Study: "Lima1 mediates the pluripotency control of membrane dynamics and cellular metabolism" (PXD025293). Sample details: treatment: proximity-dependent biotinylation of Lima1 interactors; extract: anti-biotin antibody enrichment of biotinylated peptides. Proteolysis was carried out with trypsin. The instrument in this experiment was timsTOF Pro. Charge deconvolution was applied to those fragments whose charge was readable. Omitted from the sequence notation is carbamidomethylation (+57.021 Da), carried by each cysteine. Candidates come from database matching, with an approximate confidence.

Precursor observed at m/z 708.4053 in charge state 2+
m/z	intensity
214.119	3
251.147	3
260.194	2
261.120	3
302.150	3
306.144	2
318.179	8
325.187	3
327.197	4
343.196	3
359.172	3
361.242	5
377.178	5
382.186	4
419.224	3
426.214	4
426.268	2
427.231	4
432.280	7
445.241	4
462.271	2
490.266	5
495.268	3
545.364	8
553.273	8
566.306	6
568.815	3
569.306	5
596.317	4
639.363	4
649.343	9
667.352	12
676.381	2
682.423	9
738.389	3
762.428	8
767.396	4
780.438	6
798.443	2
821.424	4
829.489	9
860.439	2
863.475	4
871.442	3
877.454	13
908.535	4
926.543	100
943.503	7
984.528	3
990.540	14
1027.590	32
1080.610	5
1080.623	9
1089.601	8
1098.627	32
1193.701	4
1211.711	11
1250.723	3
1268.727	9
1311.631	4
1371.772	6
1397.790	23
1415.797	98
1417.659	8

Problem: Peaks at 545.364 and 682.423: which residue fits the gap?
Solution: Gap 137.059: histidine (H), residue mass 137.059.

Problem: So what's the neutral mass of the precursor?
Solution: 1414.796 Da = 2 × (m/z − 1.00728).

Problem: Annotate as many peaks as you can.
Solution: 260.194 (y2 +IK), 361.242 (y3 +T), 432.280 (y4 +A), 545.364 (y5 +I), 682.423 (y6 +H), 829.489 (y7 +F), 926.543 (y8 +P), 1027.590 (y9 +T), 1098.627 (y10 +A), 1211.711 (y11 +I), 1268.727 (y12 +G), 318.179 (b3 +FGI), 490.266 (b5 +AT), 871.442 (b8 +PFH), 984.528 (b9 +I), 908.535 (y8-H2O), 1080.623 (y10-H2O), 1193.701 (y11-H2O), 1250.723 (y12-H2O), 569.306 (b6-H2O), 462.271 (a5), 1415.797 (precursor), 251.147 (int(HI)), 343.196 (int(GIAT)), 382.186 (int(PFH)), 495.268 (int(PFHI)), 566.306 (int(PFHIA)), 667.352 (int(PFHIAT))

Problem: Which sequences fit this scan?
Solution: FGIATPFHIATIK (confidence 99%)

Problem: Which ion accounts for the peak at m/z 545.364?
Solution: The signal at m/z 545.364 is annotated y5: the last 5 residues (IATIK), charge 1+.

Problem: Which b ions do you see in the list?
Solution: b3, b5, b8 and b9.

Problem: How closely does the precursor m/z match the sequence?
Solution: Calculation gives m/z 708.4059, hence an error of -0.9 ppm.

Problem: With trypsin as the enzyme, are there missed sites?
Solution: It has none.